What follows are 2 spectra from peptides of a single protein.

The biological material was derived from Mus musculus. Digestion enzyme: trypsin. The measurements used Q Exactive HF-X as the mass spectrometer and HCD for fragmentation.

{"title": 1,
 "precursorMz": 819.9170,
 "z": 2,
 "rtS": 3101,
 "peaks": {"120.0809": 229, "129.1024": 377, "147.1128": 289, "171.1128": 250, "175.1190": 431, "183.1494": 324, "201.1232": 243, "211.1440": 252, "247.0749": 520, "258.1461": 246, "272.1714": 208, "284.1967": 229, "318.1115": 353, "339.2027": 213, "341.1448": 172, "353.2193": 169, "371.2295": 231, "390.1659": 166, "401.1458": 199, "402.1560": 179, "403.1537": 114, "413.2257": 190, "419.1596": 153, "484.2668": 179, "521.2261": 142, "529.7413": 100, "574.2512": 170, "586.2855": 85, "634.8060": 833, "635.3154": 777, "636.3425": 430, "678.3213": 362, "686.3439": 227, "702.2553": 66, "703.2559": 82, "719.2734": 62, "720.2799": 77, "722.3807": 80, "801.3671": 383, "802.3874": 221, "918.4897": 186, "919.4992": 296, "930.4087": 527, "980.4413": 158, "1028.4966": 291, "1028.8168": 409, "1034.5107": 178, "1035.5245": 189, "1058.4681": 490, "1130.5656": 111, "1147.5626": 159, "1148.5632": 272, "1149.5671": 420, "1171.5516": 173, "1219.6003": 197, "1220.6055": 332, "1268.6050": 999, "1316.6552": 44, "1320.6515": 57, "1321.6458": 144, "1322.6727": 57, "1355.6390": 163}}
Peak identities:
b2 171.1128
y1 175.1190
int GLS 258.1461
b3 284.1967
int DCV 318.1115
int PLQ 339.2027
b4-H2O 353.2193
b4 371.2295
y3 413.2257
y4 484.2668
y9-NH3++ 521.2261
y9++ 529.7413
y10++ 586.2855
y11++ 634.8060
y12++ 678.3213
y6 686.3439
y7 801.3671
y8 930.4087
y9 1058.4681
y10 1171.5516
y11 1268.6050
y12 1355.6390
Candidate: LGLSPLQEDCVATHR
Conf.: 0.99
Runners-up: -

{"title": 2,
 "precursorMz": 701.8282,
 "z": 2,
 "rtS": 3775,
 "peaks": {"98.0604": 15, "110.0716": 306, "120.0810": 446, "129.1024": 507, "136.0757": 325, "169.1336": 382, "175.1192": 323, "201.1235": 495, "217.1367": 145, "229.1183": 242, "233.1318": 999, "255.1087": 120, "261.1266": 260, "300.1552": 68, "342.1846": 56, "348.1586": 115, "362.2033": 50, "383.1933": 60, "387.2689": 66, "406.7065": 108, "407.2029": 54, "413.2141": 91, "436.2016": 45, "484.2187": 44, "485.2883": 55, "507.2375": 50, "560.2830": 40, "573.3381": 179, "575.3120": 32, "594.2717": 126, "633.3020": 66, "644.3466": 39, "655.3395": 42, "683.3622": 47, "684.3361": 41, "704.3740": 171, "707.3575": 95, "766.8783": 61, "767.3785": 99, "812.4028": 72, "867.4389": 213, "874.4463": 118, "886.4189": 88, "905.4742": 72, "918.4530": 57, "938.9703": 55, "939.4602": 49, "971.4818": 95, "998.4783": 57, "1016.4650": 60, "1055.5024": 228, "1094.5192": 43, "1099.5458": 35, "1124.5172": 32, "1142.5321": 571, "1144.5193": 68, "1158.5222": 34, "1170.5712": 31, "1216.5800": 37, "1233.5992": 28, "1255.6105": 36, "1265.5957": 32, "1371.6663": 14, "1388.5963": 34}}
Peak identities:
imm. Y 136.0757
y1 175.1192
int IS 201.1235
a2 233.1318
b2 261.1266
b3 348.1586
y3 387.2689
y5 573.3381
y6 704.3740
y7 867.4389
y8 998.4783
y9 1055.5024
y10-H2O 1124.5172
y10 1142.5321
y11 1255.6105
Candidate: M[+15.9949]ISGMYMGELVR
Conf.: 0.99
Runners-up: -
Probably mixed in: DLATVAFCDAQSTQEIHEK (3+, m/z 702.66): b2 229.1183, b3 300.1552, y3 413.2141, y5 655.3395, y8 971.4818, y10 1170.5712

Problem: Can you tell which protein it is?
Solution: Hexokinase-2 (Hk2, O08528).

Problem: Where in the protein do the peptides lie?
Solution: MISGMYMGELVR (296-307), LGLSPLQEDCVATHR (359-373).

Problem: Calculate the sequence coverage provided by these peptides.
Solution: 27 out of 917 residues (3%).